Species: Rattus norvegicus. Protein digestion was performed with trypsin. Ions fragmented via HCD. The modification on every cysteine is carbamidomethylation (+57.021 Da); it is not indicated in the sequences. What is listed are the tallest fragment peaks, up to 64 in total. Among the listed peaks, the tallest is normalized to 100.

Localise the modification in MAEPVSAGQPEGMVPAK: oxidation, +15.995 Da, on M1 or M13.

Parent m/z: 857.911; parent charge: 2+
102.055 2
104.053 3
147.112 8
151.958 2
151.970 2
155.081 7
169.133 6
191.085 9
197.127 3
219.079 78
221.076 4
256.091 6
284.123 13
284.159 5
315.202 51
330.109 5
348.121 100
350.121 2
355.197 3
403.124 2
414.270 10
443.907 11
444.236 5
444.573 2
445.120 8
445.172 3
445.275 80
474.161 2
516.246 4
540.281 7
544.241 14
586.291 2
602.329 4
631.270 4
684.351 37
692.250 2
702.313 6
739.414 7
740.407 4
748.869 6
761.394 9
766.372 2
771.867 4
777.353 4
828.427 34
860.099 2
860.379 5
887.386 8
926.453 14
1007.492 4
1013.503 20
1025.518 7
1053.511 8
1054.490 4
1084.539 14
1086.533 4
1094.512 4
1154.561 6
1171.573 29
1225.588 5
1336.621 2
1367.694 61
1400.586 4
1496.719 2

On the basis of b2 at 219.079, b3 at 348.121 and y14 at 1367.694, the site that fits is M1, not M13. The modification is located at M1, i.e. M(ox)AEPVSAGQPEGMVPAK.

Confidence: 99%
Fragment assignments: 102.055 -> immonium E; 104.053 -> immonium M; 147.112 -> y1; 155.081 -> b2-CH4SO; 169.133 -> internal PV-CO; 191.085 -> a2; 197.127 -> internal PV; 219.079 -> b2; 284.123 -> b3-CH4SO; 284.159 -> internal PVS; 315.202 -> y3; 330.109 -> b3-H2O; 348.121 -> b3; 355.197 -> internal PVSA; 414.270 -> y4; 445.172 -> b4; 516.246 -> a5; 544.241 -> b5; 586.291 -> y12(2+); 602.329 -> y6; 631.270 -> b6; 684.351 -> y14(2+); 702.313 -> b7; 748.869 -> y15(2+); 828.427 -> y8; 887.386 -> b9; 1013.503 -> y10; 1084.539 -> y11; 1171.573 -> y12; 1336.621 -> b14-CH4SO; 1367.694 -> y14
Likely co-fragmented peptide: DSMSAAEVGTGQYATTK, 2+, precursor 858.89. Ions: 692.250 -> b7; 926.453 -> y9; 1025.518 -> y10; 1154.561 -> y11